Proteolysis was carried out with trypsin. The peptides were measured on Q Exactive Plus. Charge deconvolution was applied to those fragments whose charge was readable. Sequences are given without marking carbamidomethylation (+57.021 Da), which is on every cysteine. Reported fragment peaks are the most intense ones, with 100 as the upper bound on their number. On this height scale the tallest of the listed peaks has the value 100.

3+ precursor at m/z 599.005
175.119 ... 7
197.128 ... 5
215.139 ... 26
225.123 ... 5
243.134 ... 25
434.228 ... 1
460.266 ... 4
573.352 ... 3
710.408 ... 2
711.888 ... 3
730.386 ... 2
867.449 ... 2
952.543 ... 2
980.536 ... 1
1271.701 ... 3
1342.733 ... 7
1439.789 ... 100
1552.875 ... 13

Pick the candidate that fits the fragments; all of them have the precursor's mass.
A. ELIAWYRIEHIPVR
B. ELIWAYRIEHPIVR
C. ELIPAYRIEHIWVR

Answer: C
Count the b and y ions that match: 4 for A, 4 for B and 10 for C.

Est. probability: 99%
Peak identities: 1439.789 y11 | 215.139 a2 | 243.134 b2 | 1552.875 y12 | 175.119 y1 | 1342.733 y10 | 225.123 b2-H2O | 460.266 y3 | 573.352 y4 | 711.888 y11-NH3++ | 1271.701 y9 | 952.543 y7 | 710.408 y5 | 730.386 int. PAYRIE